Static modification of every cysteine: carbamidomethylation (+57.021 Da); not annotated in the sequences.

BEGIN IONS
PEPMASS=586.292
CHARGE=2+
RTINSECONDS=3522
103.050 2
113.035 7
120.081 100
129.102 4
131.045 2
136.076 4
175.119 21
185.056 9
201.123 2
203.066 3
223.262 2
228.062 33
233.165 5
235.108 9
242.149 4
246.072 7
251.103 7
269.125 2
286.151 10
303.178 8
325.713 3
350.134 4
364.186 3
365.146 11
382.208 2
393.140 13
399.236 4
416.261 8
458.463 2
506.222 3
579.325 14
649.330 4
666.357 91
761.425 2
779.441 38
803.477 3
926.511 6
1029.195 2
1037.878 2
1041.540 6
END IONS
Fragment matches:
m/z 103.050: a1
m/z 120.081: imm(F)
m/z 131.045: b1
m/z 136.076: imm(Y)
m/z 175.119: y1
m/z 201.123: internal-IS
m/z 228.062: b2-H2O
m/z 242.149: internal-LQ
m/z 246.072: b2
m/z 251.103: internal-SY
m/z 286.151: y2-NH3
m/z 303.178: y2
m/z 364.186: internal-ISY
m/z 365.146: a3
m/z 393.140: b3
m/z 399.236: y3-NH3
m/z 416.261: y3
m/z 506.222: b4
m/z 579.325: y4
m/z 649.330: y5-NH3
m/z 666.357: y5
m/z 761.425: y6-H2O
m/z 779.441: y6
m/z 926.511: y7
m/z 1041.540: y8
Likeliest peptide: (carb)-SDFISYLQR
Est. probability: 99%
Alternatives: none close
Chemical formula: C52H78N14O17; Monoisotopic mass: 1170.5669 Da; Share of listed intensity explained: 87%; Bonds covered: 8 of 8; Protein match: Protein disulfide-isomerase A3 (PDIA3, P30101); Protein positions: 474-482; Protein's organism: Homo sapiens; Measured neutral mass: 1170.569 Da

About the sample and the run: Sample: Homo sapiens. Conditions of this sample: clinical group: histologically normal; time: adult; material: esophagus; extract: basic reversed-phase peptide fractionation; method: basic reversed-phase fractionation, LTQ Orbitrap Velos; fraction: 16. Fragmentation method: HCD.